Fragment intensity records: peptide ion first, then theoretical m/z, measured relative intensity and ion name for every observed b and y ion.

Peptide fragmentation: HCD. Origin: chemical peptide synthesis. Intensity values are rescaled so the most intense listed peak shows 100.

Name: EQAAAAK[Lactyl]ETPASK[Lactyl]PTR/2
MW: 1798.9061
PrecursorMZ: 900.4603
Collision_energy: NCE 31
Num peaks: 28
175.119 9 y_1
258.108 31 b_2
276.167 1 y_2
329.146 29 b_3
373.219 62 y_3
400.183 21 b_4
471.220 21 b_5
535.262 1 b_10++
542.257 14 b_6
573.336 10 y_4
629.836 1 y_10++
660.367 10 y_5
700.873 1 y_12++
731.405 5 y_6
736.391 1 y_13++
742.373 11 b_7
813.404 2 b_15++
828.457 100 y_7
871.416 5 b_8
929.505 58 y_8
972.463 3 b_9
1058.548 74 y_9
1258.664 50 y_10
1329.701 52 y_11
1400.738 37 y_12
1427.701 1 b_13
1471.775 13 y_13
1542.812 11 y_14

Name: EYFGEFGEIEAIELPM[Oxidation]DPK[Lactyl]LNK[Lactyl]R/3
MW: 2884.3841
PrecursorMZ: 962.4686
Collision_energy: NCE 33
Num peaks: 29
175.119 7 y_1
293.113 8 b_2
375.235 5 y_2
440.182 2 b_3
450.269 13 y_6++
489.278 13 y_3
497.203 2 b_4
507.783 2 y_7++
581.300 1 y_8++
602.362 11 y_4
626.246 4 b_5
629.827 45 y_9++
686.369 4 y_10++
773.314 3 b_6
802.478 5 y_5
830.336 4 b_7
899.531 100 y_6
959.378 11 b_8
1014.558 21 y_7
1072.462 7 b_9
1161.593 6 y_8
1201.505 7 b_10
1258.646 52 y_9
1272.542 11 b_11
1371.730 6 y_10
1385.626 1 b_12
1500.773 4 y_11
1514.669 1 b_13
1613.857 1 y_12

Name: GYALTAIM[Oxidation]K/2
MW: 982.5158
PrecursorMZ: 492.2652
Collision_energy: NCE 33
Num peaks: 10
147.113 33 y_1
221.092 100 b_2
292.129 52 b_3
294.148 42 y_2
407.232 22 y_3
478.269 26 y_4
506.261 4 b_5
579.317 60 y_5
692.401 37 y_6
763.438 49 y_7